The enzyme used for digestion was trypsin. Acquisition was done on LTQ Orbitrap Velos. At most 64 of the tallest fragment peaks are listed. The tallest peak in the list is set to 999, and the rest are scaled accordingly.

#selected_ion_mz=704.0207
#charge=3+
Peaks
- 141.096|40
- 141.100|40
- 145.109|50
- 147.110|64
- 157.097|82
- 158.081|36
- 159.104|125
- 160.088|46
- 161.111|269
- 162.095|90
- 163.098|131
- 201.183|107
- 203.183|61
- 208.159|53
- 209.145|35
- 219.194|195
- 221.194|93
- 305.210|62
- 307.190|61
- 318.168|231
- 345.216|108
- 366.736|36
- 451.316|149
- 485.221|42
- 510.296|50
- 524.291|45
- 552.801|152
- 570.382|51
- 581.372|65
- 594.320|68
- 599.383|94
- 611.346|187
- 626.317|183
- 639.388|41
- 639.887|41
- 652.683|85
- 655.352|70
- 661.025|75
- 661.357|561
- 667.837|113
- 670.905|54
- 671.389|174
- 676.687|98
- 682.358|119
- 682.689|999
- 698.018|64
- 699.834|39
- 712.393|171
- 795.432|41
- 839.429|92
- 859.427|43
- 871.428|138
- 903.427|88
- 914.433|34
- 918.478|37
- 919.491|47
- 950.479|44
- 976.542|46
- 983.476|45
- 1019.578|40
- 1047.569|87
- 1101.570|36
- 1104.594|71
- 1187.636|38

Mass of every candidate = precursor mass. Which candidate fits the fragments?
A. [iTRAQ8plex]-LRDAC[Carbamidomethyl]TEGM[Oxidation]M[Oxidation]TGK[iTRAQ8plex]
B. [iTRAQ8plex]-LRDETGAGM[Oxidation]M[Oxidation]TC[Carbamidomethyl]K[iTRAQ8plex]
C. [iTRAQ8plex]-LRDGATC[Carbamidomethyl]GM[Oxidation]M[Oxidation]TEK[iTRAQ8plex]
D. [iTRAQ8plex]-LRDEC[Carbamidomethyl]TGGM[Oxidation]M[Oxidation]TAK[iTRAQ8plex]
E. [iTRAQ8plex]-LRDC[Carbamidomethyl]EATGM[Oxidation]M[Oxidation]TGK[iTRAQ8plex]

Answer: B

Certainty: 99%
Labelled peaks: 305.210 intact tag; 345.216 b(3)^2+; 451.316 y(1); 524.291 b(7)^2+; 552.801 b(8)^2+; 594.320 y(2)-17; 611.346 y(2); 626.317 b(9)^2+; 682.689 p-64^3+; 698.018 p-18^3+; 699.834 b(10)^2+; 712.393 y(3); 795.432 y(4)-64; 859.427 y(4); 976.542 b(6); 1019.578 a(7); 1047.569 b(7); 1104.594 b(8); 1187.636 b(9)-64